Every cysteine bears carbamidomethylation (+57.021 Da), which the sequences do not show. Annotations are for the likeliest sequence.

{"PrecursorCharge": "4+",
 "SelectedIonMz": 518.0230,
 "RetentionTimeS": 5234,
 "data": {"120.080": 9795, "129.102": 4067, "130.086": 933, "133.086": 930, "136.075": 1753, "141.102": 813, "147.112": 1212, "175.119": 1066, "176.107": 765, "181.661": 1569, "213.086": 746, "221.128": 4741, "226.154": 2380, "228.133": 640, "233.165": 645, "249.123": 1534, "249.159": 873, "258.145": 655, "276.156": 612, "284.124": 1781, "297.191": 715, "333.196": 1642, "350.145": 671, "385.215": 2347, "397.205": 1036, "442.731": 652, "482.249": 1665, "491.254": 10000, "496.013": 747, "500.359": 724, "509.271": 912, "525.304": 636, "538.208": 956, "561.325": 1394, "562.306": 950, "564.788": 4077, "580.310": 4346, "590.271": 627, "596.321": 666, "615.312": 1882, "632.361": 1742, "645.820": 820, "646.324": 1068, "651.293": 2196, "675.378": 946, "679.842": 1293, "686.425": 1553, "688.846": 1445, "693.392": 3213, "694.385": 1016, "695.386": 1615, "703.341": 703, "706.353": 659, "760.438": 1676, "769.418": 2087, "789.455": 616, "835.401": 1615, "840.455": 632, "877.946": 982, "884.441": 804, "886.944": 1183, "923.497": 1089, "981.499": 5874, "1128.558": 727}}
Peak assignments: y1+ +K (147.112), y2+ +E (276.156), y5+ +ATL (561.325), y6+ +A (632.361), y7+ +H (769.418), y7++ (385.215), y8+ +D (884.441), y8++ (442.731), y9+ +P (981.499), y9++ (491.254), y10+ +F (1128.558), y10++ (564.788), y11++ +T (615.312), y12++ +F (688.846), y16++ (886.944), b3+ +APK (297.191), b6+ +PGE (580.310), b7+ +L (693.392), b8+ +F (840.455), y1-H2O+ (129.102), y1-NH3+ (130.086), y2-H2O+ (258.145), y9-H2O++ (482.249), y12-H2O++ (679.842), y16-H2O++ (877.946), b7-H2O+ (675.378), b9-H2O+ (923.497), a2+ (141.102), int PD (213.086), int FT-CO (221.128), int PK (226.154), int FT (249.123), int PGE (284.124), int PDH (350.145), int PGEL (397.205), int PKPGE (509.271), immonium F (120.080)
Rank 1: APKPGELFTFPDHAATLEK
Estimated probability: 99%
Modifications: none
Formula: C96H145N23O28
Theoretical neutral mass: 2068.0629 Da
Explained intensity: 74%
Bonds covered: 12 of 18
Species: Mycobacterium tuberculosis

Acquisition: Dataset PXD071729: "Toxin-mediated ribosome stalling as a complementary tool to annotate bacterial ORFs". The material is from Mycobacterium tuberculosis H37Rv. Protease for the digest: trypsin. The experiment used Orbitrap Eclipse as its mass spectrometer.